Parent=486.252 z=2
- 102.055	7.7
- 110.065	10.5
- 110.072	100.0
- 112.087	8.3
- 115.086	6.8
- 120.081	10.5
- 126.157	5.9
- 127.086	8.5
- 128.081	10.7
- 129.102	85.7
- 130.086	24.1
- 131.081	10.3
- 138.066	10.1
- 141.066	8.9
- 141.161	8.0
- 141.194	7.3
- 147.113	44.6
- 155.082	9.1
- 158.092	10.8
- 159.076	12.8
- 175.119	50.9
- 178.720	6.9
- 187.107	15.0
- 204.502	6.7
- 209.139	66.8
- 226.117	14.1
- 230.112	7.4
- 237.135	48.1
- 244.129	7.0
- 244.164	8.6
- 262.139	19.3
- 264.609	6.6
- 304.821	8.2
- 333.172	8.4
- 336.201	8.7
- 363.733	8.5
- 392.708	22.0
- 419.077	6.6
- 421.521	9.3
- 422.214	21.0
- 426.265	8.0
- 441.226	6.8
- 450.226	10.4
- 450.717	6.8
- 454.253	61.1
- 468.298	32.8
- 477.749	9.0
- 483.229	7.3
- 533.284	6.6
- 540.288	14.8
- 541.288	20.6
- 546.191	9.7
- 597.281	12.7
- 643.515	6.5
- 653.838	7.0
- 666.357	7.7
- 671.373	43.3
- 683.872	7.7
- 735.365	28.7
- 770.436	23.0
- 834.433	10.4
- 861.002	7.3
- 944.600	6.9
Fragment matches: 147.113 is y1 +K | 262.139 is y2 +D | 735.365 is y6 | 834.433 is y7 +V | 237.135 is b2 +HV | 336.201 is b3 +V | 483.229 is b4 +M(ox) | 597.281 is b5 +N | 129.102 is y1-H2O | 130.086 is y1-NH3 | 244.129 is y2-H2O | 671.373 is y6-CH4SO | 770.436 is y7-CH4SO | 533.284 is b5-CH4SO | 209.139 is a2 | 454.253 is p-CH4SO++ | 110.072 is imm. H
Best candidate: HVVM(ox)NLDK
Posterior probability: 0.99
Modified residues: oxidation on M4
Calculated mass: 970.4906 Da
Explained intensity: 54%
Bond coverage: 7 of 7
Protein match: Glycosyltransferase 61 catalytic domain-containing protein (AXG93_1154s1270, A0A176WSZ8)
Protein positions: 126-133
Species: Marchantia polymorpha

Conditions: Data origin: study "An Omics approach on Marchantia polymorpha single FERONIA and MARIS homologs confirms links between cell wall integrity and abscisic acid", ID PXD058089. Organism: Marchantia polymorpha. Conditions of this sample: run type: fraction series; material: thallus with rhizoids; pooled conditions: Tak-1, Tak-2, Mpfer-1, Mpmri-1; extract: strong cation exchange fractionation; fraction: SCX fraction 8. Enzyme: trypsin. Which instrument and fragmentation? Q Exactive Plus and HCD.